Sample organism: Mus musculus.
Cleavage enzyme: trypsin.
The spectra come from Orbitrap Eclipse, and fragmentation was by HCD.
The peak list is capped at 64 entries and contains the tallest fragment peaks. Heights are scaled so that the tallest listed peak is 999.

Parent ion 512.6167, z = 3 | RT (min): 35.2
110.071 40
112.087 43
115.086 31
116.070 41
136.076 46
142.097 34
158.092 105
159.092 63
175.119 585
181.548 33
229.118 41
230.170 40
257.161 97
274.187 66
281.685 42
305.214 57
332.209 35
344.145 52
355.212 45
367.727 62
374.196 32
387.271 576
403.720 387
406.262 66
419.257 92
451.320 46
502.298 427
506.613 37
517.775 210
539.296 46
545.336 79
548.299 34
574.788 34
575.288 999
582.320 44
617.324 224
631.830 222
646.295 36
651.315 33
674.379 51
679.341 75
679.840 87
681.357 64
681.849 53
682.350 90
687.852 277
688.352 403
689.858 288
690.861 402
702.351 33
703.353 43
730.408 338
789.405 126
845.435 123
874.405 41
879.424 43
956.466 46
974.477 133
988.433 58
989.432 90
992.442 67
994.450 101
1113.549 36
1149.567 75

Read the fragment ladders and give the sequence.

Precursor m/z 512.6167, charge 3+, neutral mass 1534.828 Da.

y-ion ladder, read starting at the C-terminus, from H2O plus a proton (19.018):
y1 175.119: +156.101 = R
y2 274.187: +99.068 = V
y3 387.271: +113.084 = L/I
y4 502.298: +115.027 = D
y5 617.324: +115.026 = D
y6 730.408: +113.084 = L/I
y7 845.435: +115.027 = D
y8 974.477: +129.042 = E
Step from the final y ion to the whole peptide (MH+): 561.36 = possibly R + T, after taking off the terminal +304.21 (order not shown)

b ions in order from the N-terminus, measured from a proton (1.007):
b1 406.262: +405.255 = T with the terminal +304.21
b ion 1149.567: +743.305 = residues not identified by this step
Gap from the last b ion to MH+ - H2O: 368.26 = residues not identified by this step

From b 406.262, y 974.477 and the neutral mass: 156.10 = R

The assignment is (tmtpro)-TREDLDDLVR, and calculation gives its mass as 1534.828 Da. Caveat: nothing in these steps tells L from I.

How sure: 99%
Ion assignments: 112.087 imm(R-NH3) | 158.092 y1-NH3 | 175.119 y1 | 229.118 internal-DL | 257.161 y2-NH3 | 274.187 y2 | 281.685 b2^2 | 305.214 cleaved tag | 344.145 internal-DLD | 387.271 y3 | 403.720 b4^2 | 406.262 b1 | 502.298 y4 | 506.613 parent-H2O^3 | 517.775 b6^2 | 545.336 b2-NH3 | 575.288 b7^2 | 617.324 y5 | 631.830 b8^2 | 674.379 b3-NH3 | 730.408 y6 | 789.405 b4-NH3 | 845.435 y7 | 956.466 y8-H2O | 974.477 y8 | 1113.549 y9-NH3 | 1149.567 b7